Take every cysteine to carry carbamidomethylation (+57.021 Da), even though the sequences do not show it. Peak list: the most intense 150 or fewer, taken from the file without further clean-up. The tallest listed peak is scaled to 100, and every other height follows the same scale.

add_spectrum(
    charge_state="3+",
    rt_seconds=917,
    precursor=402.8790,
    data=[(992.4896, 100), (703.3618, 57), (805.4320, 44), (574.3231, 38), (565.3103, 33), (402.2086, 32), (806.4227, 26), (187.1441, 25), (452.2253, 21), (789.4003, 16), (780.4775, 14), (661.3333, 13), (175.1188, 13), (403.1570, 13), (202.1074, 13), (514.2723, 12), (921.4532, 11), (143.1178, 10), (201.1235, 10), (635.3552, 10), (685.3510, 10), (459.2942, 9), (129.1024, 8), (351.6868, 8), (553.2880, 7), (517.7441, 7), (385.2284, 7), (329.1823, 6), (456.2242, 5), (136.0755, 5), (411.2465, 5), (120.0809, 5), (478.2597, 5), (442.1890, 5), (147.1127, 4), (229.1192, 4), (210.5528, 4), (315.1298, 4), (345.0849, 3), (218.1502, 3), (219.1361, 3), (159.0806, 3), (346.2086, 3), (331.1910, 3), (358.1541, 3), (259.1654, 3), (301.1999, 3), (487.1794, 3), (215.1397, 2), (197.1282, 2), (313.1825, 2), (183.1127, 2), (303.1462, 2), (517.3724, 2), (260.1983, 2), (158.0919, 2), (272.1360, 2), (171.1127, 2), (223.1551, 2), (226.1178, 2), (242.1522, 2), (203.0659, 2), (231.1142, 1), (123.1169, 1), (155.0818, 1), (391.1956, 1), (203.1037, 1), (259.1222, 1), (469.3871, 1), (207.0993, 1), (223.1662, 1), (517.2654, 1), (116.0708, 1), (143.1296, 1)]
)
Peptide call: TIADQFEARR (secure, 99%)
Theoretical neutral mass: 1205.6153 Da
Mass error: -0.1 ppm
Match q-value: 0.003
Stretches of unproven order: Q5-R9
Peaks accounted for: 120.0809 (imm F), 158.0919 (y(1)-17), 175.1188 (y(1)), 187.1441 (a(2)), 197.1282 (b(2)-18), 215.1397 (b(2)), 315.1298 (internal ADQ), 385.2284 (y(3)-17), 452.2253 (y(7)-18^2), 514.2723 (y(4)-17), 553.2880 (y(9)^2), 661.3333 (y(5)-17), 789.4003 (y(6)-17), 806.4227 (y(6)), 921.4532 (y(7)), 992.4896 (y(8))

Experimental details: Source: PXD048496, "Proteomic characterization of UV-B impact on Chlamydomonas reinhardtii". The origin of the sample is Chlamydomonas reinhardtii. Sample conditions: material: cells, membrane-enriched pellet; treatment: control (UV-B blocked); time: 16 h; medium: High Salt Medium. The enzyme used for digestion was trypsin. Instrument for these spectra: Q Exactive HF.